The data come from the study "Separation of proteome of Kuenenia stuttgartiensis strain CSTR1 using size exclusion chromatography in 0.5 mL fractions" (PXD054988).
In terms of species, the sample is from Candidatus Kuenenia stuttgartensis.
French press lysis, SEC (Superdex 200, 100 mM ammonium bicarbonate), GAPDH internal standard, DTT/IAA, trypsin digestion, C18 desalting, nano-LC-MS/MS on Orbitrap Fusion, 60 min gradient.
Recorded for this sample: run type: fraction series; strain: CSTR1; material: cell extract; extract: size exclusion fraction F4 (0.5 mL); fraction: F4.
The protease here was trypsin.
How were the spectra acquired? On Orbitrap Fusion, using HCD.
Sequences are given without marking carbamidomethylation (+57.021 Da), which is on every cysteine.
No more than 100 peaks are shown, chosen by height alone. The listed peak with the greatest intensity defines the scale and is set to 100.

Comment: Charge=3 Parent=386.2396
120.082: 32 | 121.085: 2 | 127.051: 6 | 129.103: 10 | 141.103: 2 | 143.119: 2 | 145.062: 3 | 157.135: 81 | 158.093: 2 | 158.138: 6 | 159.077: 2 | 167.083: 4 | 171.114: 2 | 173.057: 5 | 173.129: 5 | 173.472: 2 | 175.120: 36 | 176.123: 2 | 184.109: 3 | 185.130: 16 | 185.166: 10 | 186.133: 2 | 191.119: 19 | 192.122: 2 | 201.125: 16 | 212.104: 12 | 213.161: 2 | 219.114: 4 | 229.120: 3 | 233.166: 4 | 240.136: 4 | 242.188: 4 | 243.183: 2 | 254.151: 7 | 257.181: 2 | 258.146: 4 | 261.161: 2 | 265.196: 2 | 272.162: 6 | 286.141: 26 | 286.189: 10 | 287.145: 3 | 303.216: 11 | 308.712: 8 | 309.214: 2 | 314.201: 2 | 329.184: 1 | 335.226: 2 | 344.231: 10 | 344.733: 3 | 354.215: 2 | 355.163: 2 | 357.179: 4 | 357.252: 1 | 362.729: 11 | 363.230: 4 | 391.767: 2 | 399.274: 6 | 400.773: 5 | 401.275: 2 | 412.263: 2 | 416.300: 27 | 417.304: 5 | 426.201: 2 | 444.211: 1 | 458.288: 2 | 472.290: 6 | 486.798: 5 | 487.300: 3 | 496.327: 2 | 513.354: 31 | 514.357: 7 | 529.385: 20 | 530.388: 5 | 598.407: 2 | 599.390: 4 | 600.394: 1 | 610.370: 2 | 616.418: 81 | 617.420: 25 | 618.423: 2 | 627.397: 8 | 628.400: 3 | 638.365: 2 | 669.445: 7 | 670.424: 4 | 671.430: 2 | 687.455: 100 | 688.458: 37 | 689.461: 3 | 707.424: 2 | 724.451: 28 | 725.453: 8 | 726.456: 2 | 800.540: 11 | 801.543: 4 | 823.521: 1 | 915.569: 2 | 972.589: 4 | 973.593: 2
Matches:
1. ALGDIASIIKR: 99%
Formula: C51H93N15O15; Mass error: -0.5 ppm; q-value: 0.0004; Species: Kuenenia stuttgartiensis; Measured neutral mass: 1155.697 Da; Stretches of unproven order: A1-L2
Fragment ions:
- 175.120: y1
- 303.216: y2
- 416.300: y3
- 529.385: y4
- 265.196: y4^2
- 616.418: y5
- 308.712: y5^2
- 687.455: y6
- 344.231: y6^2
- 800.540: y7
- 400.773: y7^2
- 915.569: y8
- 458.288: y8^2
- 972.589: y9
- 486.798: y9^2
- 185.130: b2
- 357.179: b4
- 158.093: y1-NH3
- 286.189: y2-NH3
- 399.274: y3-NH3
- 598.407: y5-H2O
- 599.390: y5-NH3
- 669.445: y6-H2O
- 670.424: y6-NH3
- 335.226: y6-H2O^2
- 391.767: y7-H2O^2
- 157.135: a2
- 329.184: a4
- 143.119: int(LG-CO)
- 145.062: int(GD-CO)
- 159.077: int(AS)
- 171.114: int(LG)
- 173.057: int(GD)
- 173.129: int(SI-CO)
- 201.125: int(SI)
- 229.120: int(DI)
- 242.188: int(IK)
- 254.151: int(IAS-H2O)
- 272.162: int(IAS)
- 286.141: int(LGD)
- 158.138: a2 13C
- 176.123: y1 13C
- 186.133: b2 13C
- 287.145: int(LGD) 13C
- 309.214: y5^2 13C
- 344.733: y6^2 13C
- 401.275: y7^2 13C
- 417.304: y3 13C
- 487.300: y9^2 13C
- 530.388: y4 13C
- 600.394: y5-NH3 13C
- 617.420: y5 13C
- 618.423: y5 13C2
- 671.430: y6-NH3 13C
- 688.458: y6 13C
- 689.461: y6 13C2
- 801.543: y7 13C
- 973.593: y9 13C
Probably mixed in: AFIVPNPLKR (3+), giving b2 219.114, y4 513.354, y5 627.397, y6 724.451, y7 823.521